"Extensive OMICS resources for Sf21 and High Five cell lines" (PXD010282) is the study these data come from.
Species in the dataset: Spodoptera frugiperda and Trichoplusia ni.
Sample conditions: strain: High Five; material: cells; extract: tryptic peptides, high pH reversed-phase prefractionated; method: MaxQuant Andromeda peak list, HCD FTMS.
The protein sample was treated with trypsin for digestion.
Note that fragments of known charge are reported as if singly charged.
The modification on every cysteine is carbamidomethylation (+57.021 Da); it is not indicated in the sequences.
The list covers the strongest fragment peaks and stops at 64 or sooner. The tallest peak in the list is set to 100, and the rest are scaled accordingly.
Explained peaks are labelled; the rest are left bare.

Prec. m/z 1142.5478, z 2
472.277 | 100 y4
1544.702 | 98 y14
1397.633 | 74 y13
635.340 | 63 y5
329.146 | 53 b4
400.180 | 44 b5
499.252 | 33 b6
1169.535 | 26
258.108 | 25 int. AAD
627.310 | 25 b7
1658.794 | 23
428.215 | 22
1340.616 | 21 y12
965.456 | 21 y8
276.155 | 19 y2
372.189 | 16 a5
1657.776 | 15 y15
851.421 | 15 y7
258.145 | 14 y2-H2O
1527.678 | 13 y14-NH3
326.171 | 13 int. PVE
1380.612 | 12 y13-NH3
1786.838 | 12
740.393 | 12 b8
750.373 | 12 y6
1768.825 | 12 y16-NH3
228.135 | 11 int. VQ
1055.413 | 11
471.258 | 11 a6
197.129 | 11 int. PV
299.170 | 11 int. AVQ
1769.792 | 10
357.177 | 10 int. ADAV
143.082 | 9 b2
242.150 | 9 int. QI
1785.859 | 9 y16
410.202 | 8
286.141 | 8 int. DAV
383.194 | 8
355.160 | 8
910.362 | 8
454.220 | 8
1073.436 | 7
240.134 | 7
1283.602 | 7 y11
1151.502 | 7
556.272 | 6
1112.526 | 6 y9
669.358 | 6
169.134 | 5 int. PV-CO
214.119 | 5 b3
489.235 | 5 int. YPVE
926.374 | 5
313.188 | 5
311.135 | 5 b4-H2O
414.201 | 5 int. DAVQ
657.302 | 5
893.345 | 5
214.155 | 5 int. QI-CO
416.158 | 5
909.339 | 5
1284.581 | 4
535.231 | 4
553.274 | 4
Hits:
1) AAADAVQIFGGNGFNTDYPVEK: 0.99
Modified residues: none
Formula: C102H150N26O34
Precursor error: +0.1 ppm
Backbone bonds with an ion: 17 of 21
Organism: Trichoplusia ni
Stretches of unproven order: N12-G13, P19-V20, E21-K22